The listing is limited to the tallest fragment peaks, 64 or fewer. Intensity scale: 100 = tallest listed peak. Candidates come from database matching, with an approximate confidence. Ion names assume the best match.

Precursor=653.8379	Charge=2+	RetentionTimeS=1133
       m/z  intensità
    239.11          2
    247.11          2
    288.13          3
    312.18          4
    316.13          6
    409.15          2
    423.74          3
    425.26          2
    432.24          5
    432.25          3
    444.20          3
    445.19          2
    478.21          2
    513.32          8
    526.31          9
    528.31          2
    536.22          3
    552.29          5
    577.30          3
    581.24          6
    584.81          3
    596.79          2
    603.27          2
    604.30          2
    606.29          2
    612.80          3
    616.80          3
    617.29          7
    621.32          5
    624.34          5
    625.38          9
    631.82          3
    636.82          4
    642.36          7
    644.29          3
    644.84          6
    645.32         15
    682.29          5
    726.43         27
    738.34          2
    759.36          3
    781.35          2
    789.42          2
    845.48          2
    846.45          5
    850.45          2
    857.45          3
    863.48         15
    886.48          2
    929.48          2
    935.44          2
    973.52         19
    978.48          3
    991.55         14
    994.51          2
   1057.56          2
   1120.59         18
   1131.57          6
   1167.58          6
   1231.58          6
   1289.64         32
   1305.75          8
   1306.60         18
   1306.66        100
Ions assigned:
- 312.18: y2
- 425.26: y3
- 526.31: y4
- 625.38: y5
- 726.43: y6
- 863.48: y7
- 432.24: y7 2+
- 991.55: y8
- 1120.59: y9
- 316.13: b2
- 581.24: b4
- 682.29: b5
- 781.35: b6
- 845.48: y7-H2O
- 846.45: y7-NH3
- 973.52: y8-H2O
- 552.29: y9-NH3 2+
- 978.48: b8-NH3
- 288.13: a2
- 644.84: p-H2O 2+
- 645.32: p-NH3 2+
- 1306.66: p
Shortlist:
- WEQHTVTLHR | 0.99
Elemental formula: C58H87N19O16 | Calculated monoisotopic mass: 1305.6578 Da | Precursor error: +2.6 ppm | Explained intensity: 60% | Bonds covered: 8 of 9 | Peptide ends: one end was not made by the enzyme

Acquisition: Sample organism: Mus musculus. Sample details: material: bone marrow myeloma cells; treatment: immunoprecipitation with anti-YBX1 antibody; extract: YBX1 immunoprecipitate, in-gel trypsin digest. The protease here was trypsin. Measured on Q Exactive HF (CID).